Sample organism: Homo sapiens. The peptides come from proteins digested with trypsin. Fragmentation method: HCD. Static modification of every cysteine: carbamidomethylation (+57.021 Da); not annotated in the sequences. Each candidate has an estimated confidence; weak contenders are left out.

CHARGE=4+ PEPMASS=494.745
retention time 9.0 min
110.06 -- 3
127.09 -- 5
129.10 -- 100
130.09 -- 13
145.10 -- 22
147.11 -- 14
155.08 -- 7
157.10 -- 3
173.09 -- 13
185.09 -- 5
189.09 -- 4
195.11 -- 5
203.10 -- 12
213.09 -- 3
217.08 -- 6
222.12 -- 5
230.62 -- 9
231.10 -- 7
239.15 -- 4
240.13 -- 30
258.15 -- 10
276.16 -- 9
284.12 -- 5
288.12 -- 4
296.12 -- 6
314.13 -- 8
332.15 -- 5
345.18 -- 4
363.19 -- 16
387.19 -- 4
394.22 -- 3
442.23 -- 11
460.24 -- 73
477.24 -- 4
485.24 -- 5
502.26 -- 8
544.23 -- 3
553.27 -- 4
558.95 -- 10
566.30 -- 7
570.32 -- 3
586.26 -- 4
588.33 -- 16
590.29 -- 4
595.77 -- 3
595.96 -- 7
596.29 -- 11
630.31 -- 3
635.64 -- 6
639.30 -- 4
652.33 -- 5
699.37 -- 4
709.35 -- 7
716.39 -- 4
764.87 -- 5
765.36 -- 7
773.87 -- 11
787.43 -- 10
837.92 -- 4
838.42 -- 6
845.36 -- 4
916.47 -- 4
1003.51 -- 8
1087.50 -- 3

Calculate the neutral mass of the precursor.
Evaluating 4 × (m/z − 1.00728) gives 1974.951 Da.

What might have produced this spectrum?
ATEKENGDKSEAQKPSEK
Match probability: 99%
Alternatives: n/a

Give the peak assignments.
129.10 y1-H2O, 460.24 y4, 145.10 a2, 363.19 y3, 588.33 y5, 147.11 y1, 130.09 y1-NH3, 173.09 b2, 203.10 int. TE-CO, 773.87 y14²⁺, 442.23 y4-H2O, 787.43 y7, 558.95 y15³⁺, 258.15 y2-H2O, 230.62 y4²⁺, 276.16 y2, 1003.51 y9, 314.13 int. PSE, 502.26 y9²⁺, 709.35 y13²⁺, 155.08 b2-H2O, 765.36 y14-NH3²⁺, 566.30 y10²⁺, 231.10 int. TE, 296.12 int. PSE-H2O, 217.08 int. SE, 838.42 y15²⁺ iso1, 635.64 y17³⁺, 652.33 y12²⁺, 284.12 b3-H2O, 764.87 y14-H2O²⁺, 185.09 int. PS, 716.39 y6, 387.19 int. EKE, 189.09 int. SE-CO, 916.47 y8, 345.18 y3-H2O, 288.12 int. SEA, 699.37 y6-NH3, 586.26 b11-H2O²⁺, 837.92 y15²⁺, 845.36 b8, 213.09 int. TE-H2O, 394.22 y7²⁺, 570.32 y5-H2O, 157.10 int. PS-CO

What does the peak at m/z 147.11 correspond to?
That's y1 at m/z 147.11, in other words the last residue (K), charge 1+.

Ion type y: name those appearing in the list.
y1, y2, y3, y4, y5, y6, y7, y8, y9, y10, y12, y13, y14, y15 and y17.

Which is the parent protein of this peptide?
Hypoxia up-regulated protein 1 (HYOU1, Q9Y4L1), residues 652 to 669.